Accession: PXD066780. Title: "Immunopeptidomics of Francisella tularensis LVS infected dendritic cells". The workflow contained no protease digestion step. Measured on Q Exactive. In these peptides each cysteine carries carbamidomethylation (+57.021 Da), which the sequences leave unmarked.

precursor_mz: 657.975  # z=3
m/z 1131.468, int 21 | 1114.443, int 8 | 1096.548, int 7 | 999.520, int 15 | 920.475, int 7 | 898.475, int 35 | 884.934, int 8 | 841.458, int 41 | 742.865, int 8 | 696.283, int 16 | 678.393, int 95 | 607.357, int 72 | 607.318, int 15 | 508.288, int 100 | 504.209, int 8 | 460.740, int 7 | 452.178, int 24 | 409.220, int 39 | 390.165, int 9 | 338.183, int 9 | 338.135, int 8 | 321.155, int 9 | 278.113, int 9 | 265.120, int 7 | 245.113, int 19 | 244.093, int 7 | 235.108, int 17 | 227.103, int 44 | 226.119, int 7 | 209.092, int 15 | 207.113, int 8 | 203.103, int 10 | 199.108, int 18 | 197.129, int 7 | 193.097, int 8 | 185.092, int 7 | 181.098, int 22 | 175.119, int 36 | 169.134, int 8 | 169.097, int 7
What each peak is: y1 (175.119), y2 (338.183), y3 (409.220), y4 (508.288), y5 (607.357), y6 (678.393), y7 (841.458), y8 (898.475), y9 (999.520), b2 (227.103), b6 (696.283), b10 (1131.468), y2-17 (321.155), y10-17 (1096.548), y13-18^2 (742.865), b2-18 (209.092), b3-18 (338.135), b4-18 (452.178), b10-17 (1114.443), a2 (199.108), internal-YA-28 (207.113), internal-YA (235.108), internal-EN (244.093), internal-YN (278.113), internal-PEY (390.165), internal-NPEY (504.209)
Proposed sequence: EPENPEYNTGYAVVAYR
P(correct): 0.99
Modified residues: none | Intensity explained: 83% | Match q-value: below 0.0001 | From protein: Antiviral innate immune response effector IFIT1 (Ifit1, Q64282) | Location: 168-184 | Protein's organism: Mus musculus | Neutral mass: 1970.903 Da